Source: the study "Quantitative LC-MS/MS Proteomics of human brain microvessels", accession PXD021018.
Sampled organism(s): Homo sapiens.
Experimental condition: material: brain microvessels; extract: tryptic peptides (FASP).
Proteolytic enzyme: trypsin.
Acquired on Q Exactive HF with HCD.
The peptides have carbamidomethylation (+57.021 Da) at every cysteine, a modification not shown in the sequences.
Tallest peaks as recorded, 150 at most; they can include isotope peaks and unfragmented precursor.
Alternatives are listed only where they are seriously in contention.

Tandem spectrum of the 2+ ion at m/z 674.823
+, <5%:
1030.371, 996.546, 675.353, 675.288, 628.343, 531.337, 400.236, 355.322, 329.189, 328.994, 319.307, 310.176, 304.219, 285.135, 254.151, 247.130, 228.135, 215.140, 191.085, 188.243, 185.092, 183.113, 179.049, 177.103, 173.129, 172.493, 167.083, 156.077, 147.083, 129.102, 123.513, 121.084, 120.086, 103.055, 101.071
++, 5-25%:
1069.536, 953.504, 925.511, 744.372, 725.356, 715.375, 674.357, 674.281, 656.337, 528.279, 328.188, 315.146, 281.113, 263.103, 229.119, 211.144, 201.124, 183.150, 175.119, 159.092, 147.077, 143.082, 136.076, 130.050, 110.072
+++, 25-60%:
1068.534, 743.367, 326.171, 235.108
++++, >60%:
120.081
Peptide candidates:
#1 LREEGASPLDFD - good
Modified residues: none | Formula: C58H89N15O22 | Monoisotopic mass: 1347.6307 Da | Observed mass: 1347.631 Da | Stretches of unproven order: L1-E4, G5-A6, P8-L9, F11-D12
Fragment ions: 120.081 immonium F; 1068.534 b10; 326.171 internal PLD; 743.367 b7; 1069.536 b10 isotope; 281.113 y2; 925.511 a9; 229.119 internal LD; 656.337 b6; 183.150 internal PL-CO; 725.356 b7-H2O; 211.144 internal PL; 263.103 y2-H2O; 715.375 a7; 744.372 b7 isotope; 953.504 b9; 201.124 internal LD-CO; 528.279 b4; 121.084 immonium F isotope; 628.343 a6; 167.083 internal SP-H2O; 185.092 internal SP